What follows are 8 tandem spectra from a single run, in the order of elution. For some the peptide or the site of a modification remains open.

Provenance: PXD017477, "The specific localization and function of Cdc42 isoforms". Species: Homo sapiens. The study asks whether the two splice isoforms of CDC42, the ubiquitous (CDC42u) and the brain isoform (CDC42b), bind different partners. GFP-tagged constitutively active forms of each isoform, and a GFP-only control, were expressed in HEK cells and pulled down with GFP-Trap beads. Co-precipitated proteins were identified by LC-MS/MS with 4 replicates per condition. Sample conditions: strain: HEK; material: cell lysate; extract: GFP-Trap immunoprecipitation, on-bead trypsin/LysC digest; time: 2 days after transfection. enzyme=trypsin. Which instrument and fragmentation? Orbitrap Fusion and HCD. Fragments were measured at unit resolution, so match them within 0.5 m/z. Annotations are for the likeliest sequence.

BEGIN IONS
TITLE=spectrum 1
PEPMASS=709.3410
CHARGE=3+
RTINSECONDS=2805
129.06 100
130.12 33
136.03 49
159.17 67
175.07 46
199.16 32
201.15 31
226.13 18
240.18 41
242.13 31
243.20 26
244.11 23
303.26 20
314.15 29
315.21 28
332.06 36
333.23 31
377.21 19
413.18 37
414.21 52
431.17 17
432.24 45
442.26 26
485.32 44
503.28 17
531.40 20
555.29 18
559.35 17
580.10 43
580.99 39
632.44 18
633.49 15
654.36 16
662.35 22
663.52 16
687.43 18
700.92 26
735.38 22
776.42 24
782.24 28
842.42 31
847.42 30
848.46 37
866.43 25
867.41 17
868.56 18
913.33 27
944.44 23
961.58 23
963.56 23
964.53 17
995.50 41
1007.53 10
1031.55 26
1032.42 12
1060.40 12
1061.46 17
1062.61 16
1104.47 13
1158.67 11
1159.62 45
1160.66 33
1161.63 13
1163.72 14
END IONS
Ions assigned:
| m/z | ion |
|---|---|
| 175.07 | y1 |
| 226.13 | b2-H2O |
| 303.26 | y2 |
| 432.24 | y3 |
| 442.26 | b4 |
| 531.40 | y4 |
| 555.29 | b5 |
| 662.35 | y5 |
| 842.42 | y14++ |
| 847.42 | b15++ |
| 866.43 | y7 |
| 867.41 | y7 13C |
| 995.50 | y8 |
| 1031.55 | b9 |
| 1032.42 | b9 13C |
Possible identities:
1. KDVVLMDDDVECTMVEKR selected as M+1 (probable)
Neutral mass: 2125.001 Da (M+1 peak)

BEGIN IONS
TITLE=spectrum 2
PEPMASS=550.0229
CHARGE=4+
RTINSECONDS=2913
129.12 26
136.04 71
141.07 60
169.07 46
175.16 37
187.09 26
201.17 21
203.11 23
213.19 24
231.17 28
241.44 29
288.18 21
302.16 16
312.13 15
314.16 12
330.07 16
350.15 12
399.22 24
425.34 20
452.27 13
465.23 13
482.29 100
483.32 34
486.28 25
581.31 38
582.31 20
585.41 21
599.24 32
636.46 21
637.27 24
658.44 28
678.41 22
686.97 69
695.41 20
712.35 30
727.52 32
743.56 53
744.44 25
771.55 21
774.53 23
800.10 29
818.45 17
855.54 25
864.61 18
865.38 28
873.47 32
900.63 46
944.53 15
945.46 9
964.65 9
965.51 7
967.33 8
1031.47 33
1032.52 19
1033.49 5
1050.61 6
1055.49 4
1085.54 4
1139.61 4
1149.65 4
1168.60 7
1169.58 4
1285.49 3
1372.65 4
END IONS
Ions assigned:
| m/z | ion |
|---|---|
| 136.04 | immonium Y |
| 141.07 | a2 |
| 169.07 | b2 |
| 175.16 | y1 |
| 213.19 | y3++ |
| 288.18 | y2 |
| 399.22 | b4 |
| 425.34 | y3 |
| 452.27 | b5-H2O or y12-H2O+++ |
| 465.23 | y4-NH3 |
| 482.29 | y4 |
| 483.32 | y4 13C |
| 581.31 | y5 |
| 582.31 | y5 13C |
| 599.24 | b6 |
| 636.46 | y11++ |
| 686.97 | y12++ |
| 712.35 | b7 |
| 727.52 | b14++ |
| 743.56 | y13++ |
| 744.44 | y6 |
| 800.10 | y14++ or b15-H2O++ |
| 855.54 | y15-H2O++ or y7-H2O |
| 864.61 | y15++ |
| 873.47 | y7 |
| 944.53 | y8 |
| 945.46 | y8 13C |
| 964.65 | y17++ |
| 1031.47 | y9 |
| 1032.52 | y9 13C |
| 1050.61 | y19++ |
| 1168.60 | y10 |
| 1169.58 | y10 13C |
| 1372.65 | y12 |
Possible identities:
1. PATEAELLTCHSAEYVGHLR (probable)
Neutral mass: 2196.062 Da

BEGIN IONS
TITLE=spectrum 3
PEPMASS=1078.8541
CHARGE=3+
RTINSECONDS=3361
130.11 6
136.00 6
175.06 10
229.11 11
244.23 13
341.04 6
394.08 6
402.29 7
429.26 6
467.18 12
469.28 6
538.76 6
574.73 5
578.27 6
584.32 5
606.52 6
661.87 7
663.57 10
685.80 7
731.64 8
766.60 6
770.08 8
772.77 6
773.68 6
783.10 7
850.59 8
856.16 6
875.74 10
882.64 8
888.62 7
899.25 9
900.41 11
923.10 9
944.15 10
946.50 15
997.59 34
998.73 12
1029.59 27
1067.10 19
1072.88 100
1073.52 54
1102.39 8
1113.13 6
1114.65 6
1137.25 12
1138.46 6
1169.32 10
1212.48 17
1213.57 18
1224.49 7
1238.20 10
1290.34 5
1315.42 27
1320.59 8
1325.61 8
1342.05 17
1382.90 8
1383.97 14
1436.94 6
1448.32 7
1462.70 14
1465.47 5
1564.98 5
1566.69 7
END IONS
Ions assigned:
| m/z | ion |
|---|---|
| 136.00 | immonium Y |
| 175.06 | y1 |
| 341.04 | b3 |
| 467.18 | y3 |
| 469.28 | b4 |
| 578.27 | a5 |
| 899.25 | y7 |
| 900.41 | y16-NH3++ or y16-H2O++ |
| 1072.88 | prec-H2O+++ |
| 1137.25 | y21++ |
| 1212.48 | y10 |
| 1325.61 | y11 |
| 1383.97 | b27++ |
| 1462.70 | y12 |
Possible identities:
1. QIVQHGGQLCPAQGPGVTHIVVDEGMDYER selected as M+1 (probable)
Neutral mass: 3233.540 Da (M+1 peak)

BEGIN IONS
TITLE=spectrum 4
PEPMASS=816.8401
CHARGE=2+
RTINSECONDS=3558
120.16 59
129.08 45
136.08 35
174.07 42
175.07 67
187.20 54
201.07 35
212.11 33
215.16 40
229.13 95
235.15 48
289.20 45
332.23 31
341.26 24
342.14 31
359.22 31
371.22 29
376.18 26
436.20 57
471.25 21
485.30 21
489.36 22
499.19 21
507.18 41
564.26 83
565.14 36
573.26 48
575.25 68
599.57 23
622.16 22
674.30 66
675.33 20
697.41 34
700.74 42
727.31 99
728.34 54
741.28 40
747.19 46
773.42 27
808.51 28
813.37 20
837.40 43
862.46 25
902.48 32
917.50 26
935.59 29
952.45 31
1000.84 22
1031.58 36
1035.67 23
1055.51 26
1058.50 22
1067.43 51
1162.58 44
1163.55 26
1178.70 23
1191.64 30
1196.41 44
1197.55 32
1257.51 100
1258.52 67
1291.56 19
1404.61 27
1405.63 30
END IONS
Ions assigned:
| m/z | ion |
|---|---|
| 120.16 | immonium F |
| 136.08 | immonium Y |
| 175.07 | y1 |
| 201.07 | a2 |
| 212.11 | b2-NH3 |
| 229.13 | b2 |
| 289.20 | y2 |
| 376.18 | b3 |
| 436.20 | y3 |
| 471.25 | y8++ |
| 674.30 | b7-H2O |
| 675.33 | b7-H2O 13C |
| 1257.51 | y12 |
| 1258.52 | y12 13C |
| 1404.61 | y13 |
Possible identities:
1. NNFCGVGICYGS[-18.0106]M[+15.9949]NR (unlikely)
Neutral mass: 1631.666 Da

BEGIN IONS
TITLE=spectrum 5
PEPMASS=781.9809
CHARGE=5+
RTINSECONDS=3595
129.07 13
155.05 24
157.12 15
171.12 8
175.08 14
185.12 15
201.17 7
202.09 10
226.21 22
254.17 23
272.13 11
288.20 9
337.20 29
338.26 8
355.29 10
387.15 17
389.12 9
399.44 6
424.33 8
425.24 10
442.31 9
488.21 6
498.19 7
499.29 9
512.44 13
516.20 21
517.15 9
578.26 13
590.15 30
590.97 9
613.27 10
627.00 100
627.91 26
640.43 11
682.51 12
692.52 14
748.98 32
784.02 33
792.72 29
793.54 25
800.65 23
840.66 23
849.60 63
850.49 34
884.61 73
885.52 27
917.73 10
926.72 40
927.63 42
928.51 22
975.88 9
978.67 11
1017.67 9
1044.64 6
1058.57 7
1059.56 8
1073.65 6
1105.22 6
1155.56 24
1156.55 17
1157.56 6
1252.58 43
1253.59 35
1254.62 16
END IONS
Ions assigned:
| m/z | ion |
|---|---|
| 157.12 | y1-H2O |
| 175.08 | y1 |
| 185.12 | b2-NH3 |
| 202.09 | b2 |
| 288.20 | y2 |
| 425.24 | y3 |
| 512.44 | y4 |
| 578.26 | y10++ |
| 627.00 | y11++ |
| 640.43 | y5 |
| 748.98 | y13++ |
| 800.65 | b15-H3PO4++ |
| 849.60 | b15++ |
| 884.61 | y16++ |
| 926.72 | b17++ |
| 927.63 | y8 |
| 928.51 | y8 13C |
| 975.88 | b18++ |
| 978.67 | y18++ |
| 1017.67 | b19-H2O++ |
| 1058.57 | y9 |
| 1105.22 | y21++ |
| 1155.56 | y10 |
| 1156.55 | y10 13C |
| 1252.58 | y11 |
| 1253.59 | y11 13C |
Possible identities:
1. NSPVT(ph)KTPPRDLPTIPGVTSPSSDEPPMEASQSHLR (possible)
2. NS(ph)PVTKTPPRDLPTIPGVTSPSSDEPPMEASQSHLR (unlikely)
3. NSPVTKT(ph)PPRDLPTIPGVTSPSSDEPPMEASQSHLR (unlikely)
Localization is not certain.
Neutral mass: 3904.868 Da

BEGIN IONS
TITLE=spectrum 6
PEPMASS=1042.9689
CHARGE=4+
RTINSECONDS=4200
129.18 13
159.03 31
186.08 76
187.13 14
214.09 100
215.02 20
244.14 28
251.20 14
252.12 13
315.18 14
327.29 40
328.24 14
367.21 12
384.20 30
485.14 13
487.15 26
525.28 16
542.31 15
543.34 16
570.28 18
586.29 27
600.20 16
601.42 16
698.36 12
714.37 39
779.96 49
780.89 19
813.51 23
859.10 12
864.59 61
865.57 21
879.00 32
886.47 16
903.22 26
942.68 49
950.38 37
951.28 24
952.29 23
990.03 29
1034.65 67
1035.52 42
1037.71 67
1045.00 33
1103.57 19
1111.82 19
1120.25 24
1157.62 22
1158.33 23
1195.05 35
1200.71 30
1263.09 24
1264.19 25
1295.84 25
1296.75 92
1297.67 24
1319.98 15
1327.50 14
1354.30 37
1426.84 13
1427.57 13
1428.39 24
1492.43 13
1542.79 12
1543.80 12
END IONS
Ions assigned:
| m/z | ion |
|---|---|
| 159.03 | immonium W |
| 186.08 | a2 |
| 214.09 | b2 |
| 327.29 | b3 |
| 367.21 | b4-NH3 |
| 384.20 | b4 |
| 542.31 | a5 |
| 543.34 | b10++ |
| 570.28 | b5 |
| 698.36 | b6 |
| 714.37 | y13++ |
| 779.96 | y14++ |
| 813.51 | b7 |
| 864.59 | y24+++ |
| 950.38 | y9 |
| 951.28 | y9 13C |
| 1034.65 | y19++ |
| 1157.62 | y32+++ |
| 1427.57 | y13 |
Possible identities:
1. NVLGWQDANSTEFDPTTSHPVVVDMPEHNPGQM(ox)GGTMR selected as M+1 (unlikely)
2. NVLGWQDANSTEFDPTTSHPVVVDMPEHN(deam)PGQM(ox)GGTMR (unlikely)
3. NVLGWQDAN(deam)STEFDPTTSHPVVVDMPEHNPGQM(ox)GGTMR (unlikely)
4. NVLGWQDANSTEFDPTTSHPVVVDMPEHN(deam)PGQMGGTM(ox)R (unlikely)
Neutral mass: 4167.846 Da (M+1 peak)

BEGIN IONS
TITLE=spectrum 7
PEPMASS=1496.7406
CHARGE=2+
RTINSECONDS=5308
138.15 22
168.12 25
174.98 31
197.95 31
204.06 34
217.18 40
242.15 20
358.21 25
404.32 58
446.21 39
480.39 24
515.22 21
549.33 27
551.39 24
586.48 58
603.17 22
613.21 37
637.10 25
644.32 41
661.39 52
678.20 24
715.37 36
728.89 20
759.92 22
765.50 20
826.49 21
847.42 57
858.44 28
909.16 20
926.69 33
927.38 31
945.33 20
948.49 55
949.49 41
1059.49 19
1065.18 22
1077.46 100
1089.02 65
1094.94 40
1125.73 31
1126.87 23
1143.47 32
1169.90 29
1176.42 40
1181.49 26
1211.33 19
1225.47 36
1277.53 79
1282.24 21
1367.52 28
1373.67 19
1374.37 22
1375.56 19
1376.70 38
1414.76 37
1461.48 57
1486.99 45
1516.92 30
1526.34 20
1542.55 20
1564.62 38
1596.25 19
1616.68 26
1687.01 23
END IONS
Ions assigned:
| m/z | ion |
|---|---|
| 217.18 | a2 |
| 242.15 | y2-H2O |
| 358.21 | b3 |
| 404.32 | y4 |
| 515.22 | y5-H2O |
| 644.32 | a6 or y6-NH3 |
| 661.39 | y6 |
| 847.42 | y7 |
| 858.44 | b8 |
| 909.16 | b16++ |
| 927.38 | b9-H2O |
| 945.33 | b9 |
| 948.49 | y8 |
| 949.49 | y8 13C |
| 1059.49 | y9-H2O |
| 1077.46 | y9 |
| 1176.42 | y10 |
| 1225.47 | y21++ |
| 1277.53 | y11 |
| 1376.70 | y12 |
| 1616.68 | b14 |
Possible identities:
1. MLLADQGQ(deam)SWKEEVVTVETWQEGSLK (possible)
2. MLLADQGQSWKEEVVTVETWQEGSLK selected as M+1 (unlikely)
3. MLLADQ(deam)GQSWKEEVVTVETWQEGSLK (unlikely)
Neutral mass: 2991.467 Da

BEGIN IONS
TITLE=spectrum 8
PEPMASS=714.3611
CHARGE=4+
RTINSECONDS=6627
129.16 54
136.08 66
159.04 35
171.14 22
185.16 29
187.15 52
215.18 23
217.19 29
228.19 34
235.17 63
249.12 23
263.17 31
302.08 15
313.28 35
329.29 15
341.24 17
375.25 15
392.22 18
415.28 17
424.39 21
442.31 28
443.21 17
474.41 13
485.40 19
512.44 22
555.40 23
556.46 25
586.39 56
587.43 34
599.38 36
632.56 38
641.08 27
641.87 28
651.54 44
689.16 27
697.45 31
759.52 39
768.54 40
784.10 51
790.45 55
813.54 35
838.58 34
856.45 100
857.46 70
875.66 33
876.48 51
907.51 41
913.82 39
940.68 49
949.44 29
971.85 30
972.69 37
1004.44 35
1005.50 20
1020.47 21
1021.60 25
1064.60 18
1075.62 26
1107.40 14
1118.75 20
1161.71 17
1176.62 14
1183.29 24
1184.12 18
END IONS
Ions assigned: none
Possible identities: unassigned
Neutral mass: 2853.415 Da